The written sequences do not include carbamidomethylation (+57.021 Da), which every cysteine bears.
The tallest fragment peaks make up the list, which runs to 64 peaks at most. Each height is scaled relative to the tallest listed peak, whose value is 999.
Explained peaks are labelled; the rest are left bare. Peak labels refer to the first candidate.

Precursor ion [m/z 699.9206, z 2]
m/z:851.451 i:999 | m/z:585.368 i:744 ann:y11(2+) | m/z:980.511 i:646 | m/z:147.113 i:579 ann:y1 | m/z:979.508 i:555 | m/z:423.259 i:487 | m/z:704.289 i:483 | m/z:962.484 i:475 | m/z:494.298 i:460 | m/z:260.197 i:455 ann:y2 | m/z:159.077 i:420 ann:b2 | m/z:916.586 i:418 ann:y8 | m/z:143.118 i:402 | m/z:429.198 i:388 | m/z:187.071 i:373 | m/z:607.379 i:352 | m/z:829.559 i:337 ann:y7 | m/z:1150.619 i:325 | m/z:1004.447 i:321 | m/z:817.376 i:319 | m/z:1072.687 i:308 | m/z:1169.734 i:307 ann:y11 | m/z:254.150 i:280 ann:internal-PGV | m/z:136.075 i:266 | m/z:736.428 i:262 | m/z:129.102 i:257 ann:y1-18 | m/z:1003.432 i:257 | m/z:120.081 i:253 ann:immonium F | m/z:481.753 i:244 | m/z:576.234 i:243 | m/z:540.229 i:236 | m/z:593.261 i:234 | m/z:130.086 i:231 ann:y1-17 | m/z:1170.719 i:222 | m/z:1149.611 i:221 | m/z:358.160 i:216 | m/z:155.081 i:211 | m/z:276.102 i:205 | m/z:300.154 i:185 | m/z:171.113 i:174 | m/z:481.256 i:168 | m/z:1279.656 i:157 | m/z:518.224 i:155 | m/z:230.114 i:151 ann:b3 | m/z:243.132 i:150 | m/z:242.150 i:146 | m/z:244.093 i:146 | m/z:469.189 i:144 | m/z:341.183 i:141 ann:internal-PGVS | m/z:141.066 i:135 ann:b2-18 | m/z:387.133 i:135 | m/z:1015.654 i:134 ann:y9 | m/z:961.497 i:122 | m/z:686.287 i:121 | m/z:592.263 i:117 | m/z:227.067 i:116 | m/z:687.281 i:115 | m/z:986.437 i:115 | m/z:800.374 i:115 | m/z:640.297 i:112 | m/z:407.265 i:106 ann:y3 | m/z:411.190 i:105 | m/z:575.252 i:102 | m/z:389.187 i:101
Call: SAAPGVSPLLVFLK 99%
Modifications: none | Theoretical neutral mass: 1397.8282 Da | Matched intensity: 28% | Cleavages seen: 8 of 13 | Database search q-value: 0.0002 | Measured neutral mass: 1397.827 Da
Likely also present: ADLEM(+15.99)QIEGLQDELAYLK/3 at m/z 699.01, with b2 187.071, b3 300.154, y3 423.259, b4 429.198, y4 494.298, b5 576.234, y5 607.379, b6 704.289, y6 736.428, b7 817.376, y7 851.451, y8 979.508, y10 1149.611

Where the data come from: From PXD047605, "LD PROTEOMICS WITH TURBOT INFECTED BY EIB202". The sample was taken from Scophthalmus maximus. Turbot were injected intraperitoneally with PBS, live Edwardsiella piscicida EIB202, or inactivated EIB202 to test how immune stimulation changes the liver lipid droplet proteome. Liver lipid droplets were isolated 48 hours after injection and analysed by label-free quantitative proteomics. The sample: material: liver lipid droplets; time: 48 hours post-injection; treatment: PBS injection (control). Enzyme: trypsin. MS/MS on Q Exactive HF, fragmentation by HCD.